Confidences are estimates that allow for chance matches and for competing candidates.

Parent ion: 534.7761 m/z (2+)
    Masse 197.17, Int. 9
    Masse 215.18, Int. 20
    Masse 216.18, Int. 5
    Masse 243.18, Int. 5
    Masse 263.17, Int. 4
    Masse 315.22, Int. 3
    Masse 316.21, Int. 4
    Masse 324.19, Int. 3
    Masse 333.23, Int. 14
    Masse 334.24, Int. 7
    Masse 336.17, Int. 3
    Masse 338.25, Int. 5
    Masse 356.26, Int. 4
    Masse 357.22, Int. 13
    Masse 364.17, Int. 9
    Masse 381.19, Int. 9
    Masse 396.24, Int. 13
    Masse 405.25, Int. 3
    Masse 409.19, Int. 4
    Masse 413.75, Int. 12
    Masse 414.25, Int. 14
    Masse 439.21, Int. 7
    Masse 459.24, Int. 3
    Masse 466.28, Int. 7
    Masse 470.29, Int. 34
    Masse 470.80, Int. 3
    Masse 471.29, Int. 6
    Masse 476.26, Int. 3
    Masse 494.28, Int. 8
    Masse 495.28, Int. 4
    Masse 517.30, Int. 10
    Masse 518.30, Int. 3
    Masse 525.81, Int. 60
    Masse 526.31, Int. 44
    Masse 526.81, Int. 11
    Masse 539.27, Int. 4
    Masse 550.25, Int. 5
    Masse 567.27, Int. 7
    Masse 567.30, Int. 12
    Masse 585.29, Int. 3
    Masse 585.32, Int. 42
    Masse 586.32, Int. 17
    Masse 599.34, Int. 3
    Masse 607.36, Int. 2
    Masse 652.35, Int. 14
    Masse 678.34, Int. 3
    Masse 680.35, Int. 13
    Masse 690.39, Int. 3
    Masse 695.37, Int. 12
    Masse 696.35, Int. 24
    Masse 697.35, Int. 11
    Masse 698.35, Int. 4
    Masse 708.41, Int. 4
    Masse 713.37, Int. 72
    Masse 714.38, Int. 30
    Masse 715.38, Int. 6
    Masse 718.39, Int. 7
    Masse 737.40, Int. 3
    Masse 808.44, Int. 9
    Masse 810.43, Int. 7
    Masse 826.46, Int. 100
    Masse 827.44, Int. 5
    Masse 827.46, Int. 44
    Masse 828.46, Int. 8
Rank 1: EILQDHWK
Probability: 0.99
Chemical formula: C49H73N13O14; Precursor mass error: -2.2 ppm; Explained intensity: 63%; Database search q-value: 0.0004; Source protein: Golgi SNAP receptor complex member 1 (GOS1, P38736); Organism: Saccharomyces cerevisiae; Observed mass: 1067.538 Da; Order taken from the database: E1-I2, W7-K8
Peaks accounted for: a2 215.18 | b2 243.18 | y2-H2O 315.22 | y2-NH3 316.21 | y2 333.23 | b3-H2O 338.25 | b3 356.26 | y5++ 357.22 | y6++ 413.75 | b4-H2O 466.28 | y3 470.29 | parent-H2O++ 525.81 | y4-H2O 567.30 | y4 585.32 | y4 13C 586.32 | b5 599.34 | y5-H2O 695.37 | y5-NH3 696.35 | y5-NH3 13C 697.35 | a6 708.41 | y5 713.37 | y5 13C 714.38 | b6-H2O 718.39 | y6-H2O 808.44 | y6 826.46 | y6 13C 827.44

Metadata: The origin of the sample is Saccharomyces cerevisiae. Sample details: strain: BY4741; material: isolated vacuoles; genotype: vps35 deletion; time: stationary phase. The proteins underwent trypsin digestion. Fragment m/z values are accurate only to about 0.5.